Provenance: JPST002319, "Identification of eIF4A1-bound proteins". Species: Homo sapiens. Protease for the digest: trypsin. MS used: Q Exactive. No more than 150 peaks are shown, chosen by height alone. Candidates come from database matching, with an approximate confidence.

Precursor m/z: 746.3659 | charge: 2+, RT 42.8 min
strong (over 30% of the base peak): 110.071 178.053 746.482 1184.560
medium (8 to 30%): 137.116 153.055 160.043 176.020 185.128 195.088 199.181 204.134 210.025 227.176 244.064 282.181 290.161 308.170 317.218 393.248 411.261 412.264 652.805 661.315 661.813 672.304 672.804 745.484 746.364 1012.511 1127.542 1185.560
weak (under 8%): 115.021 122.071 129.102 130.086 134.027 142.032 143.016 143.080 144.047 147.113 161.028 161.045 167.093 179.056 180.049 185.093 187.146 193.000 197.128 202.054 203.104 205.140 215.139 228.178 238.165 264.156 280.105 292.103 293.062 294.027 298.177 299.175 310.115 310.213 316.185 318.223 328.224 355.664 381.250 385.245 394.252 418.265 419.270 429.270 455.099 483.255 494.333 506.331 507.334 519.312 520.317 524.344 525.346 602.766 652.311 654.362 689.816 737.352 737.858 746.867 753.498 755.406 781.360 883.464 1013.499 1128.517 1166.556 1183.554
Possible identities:
1. LGHGDEQTC(cam)LVPR(+10), probability 0.99
Share of listed intensity explained: 35%
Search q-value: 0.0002
From protein: Inhibitor of Bruton tyrosine kinase (IBTK, Q9P2D0)
Taxon: Homo sapiens
Residues the ladder does not order: none
Peaks accounted for: immonium H at 110.071 | y1 at 185.128 | y2 at 282.181 | b3-H2O at 290.161 | b3 at 308.170 | HGD internal at 310.115 | LVP internal at 310.213 | y3 at 381.250 | y4 at 494.333 | y11-H2O(2+) at 652.311 | y11-NH3(2+) at 652.805 | y5 at 654.362 | y11(2+) at 661.315 | y11(2+) iso1 at 661.813 | y12(2+) at 689.816 | precursor-H2O(2+) at 737.352 | precursor-NH3(2+) at 737.858 | precursor(2+) at 746.364 | precursor(2+) iso1 at 746.867 | y6 at 755.406 | y7 at 883.464 | y8 at 1012.511 | y9 at 1127.542 | y10-H2O at 1166.556 | y10 at 1184.560 | y10 iso1 at 1185.560